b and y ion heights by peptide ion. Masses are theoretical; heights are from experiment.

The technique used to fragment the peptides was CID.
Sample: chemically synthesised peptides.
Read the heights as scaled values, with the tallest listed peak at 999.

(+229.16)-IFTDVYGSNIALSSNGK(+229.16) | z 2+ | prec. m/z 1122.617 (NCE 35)
706.40; 999 b4
1538.84; 509 y13
1276.71; 480 y11
1439.77; 480 y12
905.53; 460 y7
805.47; 430 b5
721.40; 420 y5
968.53; 390 b6
1339.71; 280 b10
834.49; 250 y6
1410.75; 250 b11
1523.83; 240 b12
634.37; 180 y4
1901.98; 180 y16
1025.55; 160 b7
1226.63; 160 b9
490.32; 130 b2
1018.61; 130 y8
1219.68; 130 y10
1754.91; 110 y15
433.30; 100 y2
547.34; 100 y3
1653.86; 100 y14
343.25; 90 b1
591.37; 80 b3
1132.65; 70 y9
1610.86; 60 b13
1811.94; 40 b15
376.28; 30 y1
1112.58; 30 b8
1868.96; 30 b16
720.39; 20 y12 2+
1697.89; 20 b14

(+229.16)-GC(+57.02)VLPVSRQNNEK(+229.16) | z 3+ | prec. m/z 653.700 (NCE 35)
546.29; 999 b3
659.37; 852 b4
707.40; 646 y10 2+
792.41; 646 b12 2+
376.28; 529 y1
549.82; 500 b8 2+
447.22; 441 b2
836.95; 411 y12 2+
855.50; 382 b6
619.36; 353 y3
733.40; 353 y4
756.43; 353 b5
861.46; 323 y5
727.89; 264 b11 2+
505.32; 206 y2
670.87; 176 b10 2+
602.34; 147 y8 2+
942.53; 118 b7
1300.72; 118 y9
287.19; 88 b1
552.80; 88 y7 2+
613.85; 59 b9 2+
509.29; 29 y6 2+
1104.60; 29 y7

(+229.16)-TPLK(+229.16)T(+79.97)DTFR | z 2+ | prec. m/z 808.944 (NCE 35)
423.24; 999 y3
538.26; 589 y4
1194.65; 589 b6
595.31; 470 y7 2+
643.84; 400 y8 2+
1286.67; 350 y8
331.22; 340 b1
538.77; 230 y6 2+
1189.62; 210 y7
719.28; 200 y5
898.61; 140 b4
721.89; 120 b8 2+
1079.63; 100 b5
540.32; 80 b5 2+
541.35; 80 b3
322.19; 70 y2
1442.77; 70 b8
648.35; 50 b7 2+
428.27; 40 b2
449.81; 20 b4 2+
1295.70; 20 b7
360.14; 10 y5 2+
1076.53; 10 y6

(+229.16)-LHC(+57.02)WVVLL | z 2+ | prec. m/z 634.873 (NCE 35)
512.78; 999 b6 2+
569.33; 559 b7 2+
463.25; 360 b5 2+
413.72; 70 b4 2+
925.49; 70 b5
1024.56; 50 b6
926.49; 30 y7
245.19; 20 y2
480.31; 20 b2
826.42; 20 b4

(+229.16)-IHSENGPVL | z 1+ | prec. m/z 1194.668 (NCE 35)
1063.57; 999 b8
810.43; 709 b5
867.45; 579 b6
852.42; 529 y8
696.39; 360 b4
480.31; 230 b2
567.35; 170 b3
964.50; 100 b7
343.25; 40 b1
715.36; 20 y7
499.29; 10 y5
628.33; 10 y6

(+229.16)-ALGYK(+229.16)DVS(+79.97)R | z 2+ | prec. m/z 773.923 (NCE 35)
1106.66; 999 b6
414.29; 110 b2
1205.73; 110 b7
441.19; 90 y3
634.38; 90 b4
553.83; 80 b6 2+
991.63; 80 b5
301.21; 70 b1
1133.56; 70 y7
556.21; 60 y4
471.31; 50 b3
603.37; 50 b7 2+
686.87; 50 b8 2+
1246.64; 40 y8
342.12; 30 y2
623.82; 30 y8 2+
913.47; 30 y5
496.32; 20 b5 2+
1076.53; 20 y6
1372.73; 20 b8
538.77; 10 y6 2+
567.28; 10 y7 2+

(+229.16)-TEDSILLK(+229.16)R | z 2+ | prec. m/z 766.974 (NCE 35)
575.29; 999 b3
958.66; 969 y6
479.83; 529 y6 2+
679.92; 360 b8 2+
1358.83; 200 b8
1073.69; 160 y7
888.49; 140 b6
460.26; 130 b2
537.35; 120 y7 2+
662.32; 100 b4
1202.73; 90 y8
1001.57; 80 b7
331.22; 70 b1
532.38; 70 y2
645.46; 70 y3
871.63; 60 y5
775.40; 50 b5
601.87; 30 y8 2+

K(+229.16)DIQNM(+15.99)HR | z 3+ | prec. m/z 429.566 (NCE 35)
473.29; 999 b2
407.70; 739 y6 2+
414.74; 217 b5 2+
573.26; 217 y4
586.38; 217 b3
351.16; 206 y5 2+
488.26; 130 b6 2+
556.79; 87 b7 2+
701.31; 87 y5
312.18; 76 y2
459.21; 65 y3
175.12; 54 y1
230.11; 54 y3 2+
287.13; 43 y4 2+
357.72; 43 b4 2+
293.69; 33 b3 2+
714.43; 33 b4
828.48; 33 b5